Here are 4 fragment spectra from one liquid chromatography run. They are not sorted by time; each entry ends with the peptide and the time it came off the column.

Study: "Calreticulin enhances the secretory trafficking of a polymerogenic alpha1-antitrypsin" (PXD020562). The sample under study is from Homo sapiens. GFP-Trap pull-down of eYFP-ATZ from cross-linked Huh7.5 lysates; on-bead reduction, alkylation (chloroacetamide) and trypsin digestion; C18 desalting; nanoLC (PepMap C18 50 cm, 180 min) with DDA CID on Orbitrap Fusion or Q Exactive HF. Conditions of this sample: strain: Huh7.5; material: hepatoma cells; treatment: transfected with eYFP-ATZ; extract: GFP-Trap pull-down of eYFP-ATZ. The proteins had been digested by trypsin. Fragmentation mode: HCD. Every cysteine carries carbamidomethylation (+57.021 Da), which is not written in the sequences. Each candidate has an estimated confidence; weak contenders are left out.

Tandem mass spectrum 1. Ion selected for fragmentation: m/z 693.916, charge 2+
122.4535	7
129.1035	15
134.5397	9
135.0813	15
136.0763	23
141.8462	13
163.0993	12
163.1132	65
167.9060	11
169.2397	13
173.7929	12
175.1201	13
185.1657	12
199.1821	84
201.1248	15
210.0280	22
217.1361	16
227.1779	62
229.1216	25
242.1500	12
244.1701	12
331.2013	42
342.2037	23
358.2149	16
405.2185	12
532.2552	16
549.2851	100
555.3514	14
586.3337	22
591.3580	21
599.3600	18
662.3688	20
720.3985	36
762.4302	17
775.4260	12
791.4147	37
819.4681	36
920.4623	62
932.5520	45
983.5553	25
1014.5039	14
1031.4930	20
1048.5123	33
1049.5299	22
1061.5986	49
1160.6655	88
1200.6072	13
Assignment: IIVELVEFISPK
Chance of being right: 0.99
Peak assignments: y2 = 244.1701, y3 = 331.2013, y5 = 591.3580, y6 = 720.3985, y7 = 819.4681, y8 = 932.5520, y9 = 1061.5986, y10 = 1160.6655, b2 = 227.1779, y1-H2O = 129.1035, a2 = 199.1821, int. IVE = 342.2037
Retention time: 139.7 min

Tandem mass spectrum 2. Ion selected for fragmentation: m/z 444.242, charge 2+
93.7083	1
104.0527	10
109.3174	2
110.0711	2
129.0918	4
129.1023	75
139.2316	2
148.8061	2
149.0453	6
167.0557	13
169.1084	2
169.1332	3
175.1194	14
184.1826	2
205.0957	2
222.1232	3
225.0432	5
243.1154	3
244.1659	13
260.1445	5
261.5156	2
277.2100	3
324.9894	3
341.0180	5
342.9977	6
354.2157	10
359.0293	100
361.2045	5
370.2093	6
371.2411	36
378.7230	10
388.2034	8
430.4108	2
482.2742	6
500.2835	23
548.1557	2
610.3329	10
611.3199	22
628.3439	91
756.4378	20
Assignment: MKQEPVR
Chance of being right: 0.99
Peak assignments: y1 = 175.1194, y3 = 371.2411, y4 = 500.2835, y5 = 628.3439, y6 = 756.4378, y6^2 = 378.7230, b2 = 260.1445, b3 = 388.2034, y3-NH3 = 354.2157, y4-H2O = 482.2742, y5-H2O = 610.3329, y5-NH3 = 611.3199, y6-NH3^2 = 370.2093, b2-NH3 = 243.1154, M immonium = 104.0527
Retention time: 23.7 min

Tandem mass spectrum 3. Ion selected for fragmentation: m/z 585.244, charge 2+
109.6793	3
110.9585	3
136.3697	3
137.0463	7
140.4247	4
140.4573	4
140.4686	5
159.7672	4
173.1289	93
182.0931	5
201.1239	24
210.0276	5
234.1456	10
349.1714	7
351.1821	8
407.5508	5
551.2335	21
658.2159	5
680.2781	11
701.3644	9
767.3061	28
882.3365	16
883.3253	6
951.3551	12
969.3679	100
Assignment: SLSDSESDDSK
Chance of being right: 0.99
Peak assignments: y2 = 234.1456, y3 = 349.1714, y5 = 551.2335, y6 = 680.2781, y7 = 767.3061, y8 = 882.3365, y9 = 969.3679, b2 = 201.1239, y9-H2O = 951.3551, a2 = 173.1289
Retention time: 27.0 min

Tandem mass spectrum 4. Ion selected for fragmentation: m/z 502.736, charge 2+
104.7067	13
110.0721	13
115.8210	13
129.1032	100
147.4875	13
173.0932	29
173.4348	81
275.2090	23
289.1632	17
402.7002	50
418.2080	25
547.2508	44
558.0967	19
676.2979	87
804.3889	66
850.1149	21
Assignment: AEKEEENR
Chance of being right: 0.99
Peak assignments: y2 = 289.1632, y3 = 418.2080, y4 = 547.2508, y5 = 676.2979, y6 = 804.3889, y6^2 = 402.7002, a2 = 173.0932
Retention time: 20.5 min